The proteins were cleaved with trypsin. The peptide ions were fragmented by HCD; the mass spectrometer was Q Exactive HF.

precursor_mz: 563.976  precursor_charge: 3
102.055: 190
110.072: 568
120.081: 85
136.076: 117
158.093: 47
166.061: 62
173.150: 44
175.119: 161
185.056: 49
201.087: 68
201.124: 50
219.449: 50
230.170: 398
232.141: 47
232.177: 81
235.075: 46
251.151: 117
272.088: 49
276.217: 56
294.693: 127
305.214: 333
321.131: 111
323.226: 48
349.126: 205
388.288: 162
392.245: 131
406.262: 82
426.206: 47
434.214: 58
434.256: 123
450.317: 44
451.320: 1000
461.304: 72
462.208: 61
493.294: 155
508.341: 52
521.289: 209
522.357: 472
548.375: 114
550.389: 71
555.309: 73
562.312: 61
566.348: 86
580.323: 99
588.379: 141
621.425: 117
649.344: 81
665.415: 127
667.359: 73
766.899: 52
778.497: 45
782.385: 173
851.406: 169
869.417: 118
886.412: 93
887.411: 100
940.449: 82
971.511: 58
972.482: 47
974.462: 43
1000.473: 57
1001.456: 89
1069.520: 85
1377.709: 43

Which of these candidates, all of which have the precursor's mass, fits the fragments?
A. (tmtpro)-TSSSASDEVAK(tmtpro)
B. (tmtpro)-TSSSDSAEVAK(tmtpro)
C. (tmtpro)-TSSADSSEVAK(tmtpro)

B, peptide (tmtpro)-TSSSDSAEVAK(tmtpro). Series b and y, matched ions: 8 for A, 10 for B and 7 for C.

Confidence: almost certain, 99%
Peak assignments: Imm-E (102.055), whole tag (305.214), b1+ (406.262), y1+ (451.320), b2+ (493.294), y2+ (522.357), b3-H2O+ (562.312), b3+ (580.323), y3+ (621.425), b4-H2O+ (649.344), b4+ (667.359), b5+ (782.385), b6-H2O+ (851.406), b6+ (869.417), b7+ (940.449)